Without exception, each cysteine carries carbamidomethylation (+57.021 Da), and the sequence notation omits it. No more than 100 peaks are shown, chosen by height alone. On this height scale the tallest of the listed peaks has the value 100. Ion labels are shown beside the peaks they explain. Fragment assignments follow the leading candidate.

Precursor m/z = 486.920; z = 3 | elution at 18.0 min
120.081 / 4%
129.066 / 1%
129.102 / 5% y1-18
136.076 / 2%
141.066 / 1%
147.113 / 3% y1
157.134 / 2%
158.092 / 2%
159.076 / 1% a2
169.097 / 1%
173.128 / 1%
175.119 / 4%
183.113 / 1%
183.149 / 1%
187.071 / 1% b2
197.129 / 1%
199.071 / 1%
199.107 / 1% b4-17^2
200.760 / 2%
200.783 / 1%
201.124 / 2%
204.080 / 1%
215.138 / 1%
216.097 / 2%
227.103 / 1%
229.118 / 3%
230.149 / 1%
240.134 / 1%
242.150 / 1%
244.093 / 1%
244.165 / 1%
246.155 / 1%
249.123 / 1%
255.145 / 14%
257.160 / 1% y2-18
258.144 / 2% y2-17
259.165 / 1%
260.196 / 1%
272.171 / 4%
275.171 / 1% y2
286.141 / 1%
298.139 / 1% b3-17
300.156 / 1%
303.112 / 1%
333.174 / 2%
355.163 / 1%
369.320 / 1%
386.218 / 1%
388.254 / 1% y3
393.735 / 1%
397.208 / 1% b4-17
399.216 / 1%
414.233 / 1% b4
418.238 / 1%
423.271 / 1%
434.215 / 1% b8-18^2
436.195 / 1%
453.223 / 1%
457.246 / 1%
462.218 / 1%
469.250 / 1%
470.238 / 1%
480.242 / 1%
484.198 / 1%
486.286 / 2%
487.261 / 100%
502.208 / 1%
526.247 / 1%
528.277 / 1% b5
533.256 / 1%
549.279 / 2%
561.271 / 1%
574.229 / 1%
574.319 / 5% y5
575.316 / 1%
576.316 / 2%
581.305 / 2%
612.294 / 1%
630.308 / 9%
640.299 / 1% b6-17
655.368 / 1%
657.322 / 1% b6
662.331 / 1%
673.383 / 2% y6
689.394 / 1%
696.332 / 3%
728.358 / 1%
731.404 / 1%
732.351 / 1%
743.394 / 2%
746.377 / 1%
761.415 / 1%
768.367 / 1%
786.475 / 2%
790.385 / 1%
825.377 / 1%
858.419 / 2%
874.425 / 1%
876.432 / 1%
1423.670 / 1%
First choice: ADKVNEEVGELQK
ID confidence: 99%
Molecular formula: C61H103N17O24; Monoisotopic mass: 1457.7362 Da; Explained intensity: 11%; Cleavages seen: 9 of 12; From protein: Tropomyosin-1 (408414, A0A7M7GLV1); Observed mass: 1457.738 Da; Order taken from the database: A1-D2, K3-V4, G9-E10

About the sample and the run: Species sampled: Apis mellifera. Proteolysis was carried out with trypsin. The peptides were measured on Q Exactive.